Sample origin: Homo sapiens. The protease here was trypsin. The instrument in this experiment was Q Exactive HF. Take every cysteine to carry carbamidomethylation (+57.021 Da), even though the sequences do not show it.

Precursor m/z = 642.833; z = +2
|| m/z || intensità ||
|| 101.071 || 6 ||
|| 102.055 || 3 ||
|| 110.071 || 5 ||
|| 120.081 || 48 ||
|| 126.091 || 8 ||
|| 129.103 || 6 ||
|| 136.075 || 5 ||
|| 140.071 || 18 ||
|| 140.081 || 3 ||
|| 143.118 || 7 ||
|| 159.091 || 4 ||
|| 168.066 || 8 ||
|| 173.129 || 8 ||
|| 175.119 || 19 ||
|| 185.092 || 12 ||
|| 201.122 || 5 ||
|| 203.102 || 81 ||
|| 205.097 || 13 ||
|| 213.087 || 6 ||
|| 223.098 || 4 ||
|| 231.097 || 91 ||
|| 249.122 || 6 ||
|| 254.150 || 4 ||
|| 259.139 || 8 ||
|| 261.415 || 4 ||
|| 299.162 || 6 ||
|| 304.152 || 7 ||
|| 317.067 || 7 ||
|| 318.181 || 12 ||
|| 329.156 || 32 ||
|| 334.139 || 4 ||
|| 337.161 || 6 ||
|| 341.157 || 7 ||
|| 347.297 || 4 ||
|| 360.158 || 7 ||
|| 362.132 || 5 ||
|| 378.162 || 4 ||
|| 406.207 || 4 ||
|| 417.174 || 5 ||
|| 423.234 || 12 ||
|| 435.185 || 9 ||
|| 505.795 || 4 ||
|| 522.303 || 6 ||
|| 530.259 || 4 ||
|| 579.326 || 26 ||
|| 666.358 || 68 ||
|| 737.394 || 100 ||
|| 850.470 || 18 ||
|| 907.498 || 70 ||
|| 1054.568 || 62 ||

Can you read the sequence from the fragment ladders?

At charge 2+, a precursor m/z of 642.833 gives a neutral mass of 1283.651 Da.

The y-ion series, read from the C-terminus, with a start of 19.018 (water plus a proton):
y1 175.119: +156.101 = R
y3 423.234: +248.115 = a gap consistent with F + T
y4 522.303: +99.069 = V
y5 579.326: +57.023 = G
y6 666.358: +87.032 = S
y7 737.394: +71.036 = A
y8 850.470: +113.076 = L/I
y9 907.498: +57.028 = G
y10 1054.568: +147.070 = F
Difference between MH+ and the last y ion: 230.09 = a gap consistent with E + T, or M + V

b ions, from the N-terminus, starting at a proton (1.007):
b2 231.097: +230.090 = a gap consistent with E + T, or M + V
b3 378.162: +147.065 = F
b4 435.185: +57.023 = G

So far the sequence reads [gap 230.090]FGLASGV[gap 248.115]R, with masses in place of the unread parts. Any L could be I.

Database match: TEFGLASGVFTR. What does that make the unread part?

230.090: TE, 230.090 by calculation
248.115: FT, 248.116 by calculation
Whole peptide: calculated 1283.651 Da, measured 1283.651.

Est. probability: 99%
What each peak is: E immonium at 102.06, F immonium at 120.08, y1 at 175.12, a2 at 203.10, internal-FG at 205.10, b2-H2O at 213.09, b2 at 231.10, internal-FT at 249.12, y2-NH3 at 259.14, internal-FGL at 318.18, internal-EFG at 334.14, b3-H2O at 360.16, b3 at 378.16, y3-NH3 at 406.21, b4-H2O at 417.17, y3 at 423.23, b4 at 435.19, y4 at 522.30, b5-H2O at 530.26, y5 at 579.33, y6 at 666.36, y7 at 737.39, y8 at 850.47, y9 at 907.50, y10 at 1054.57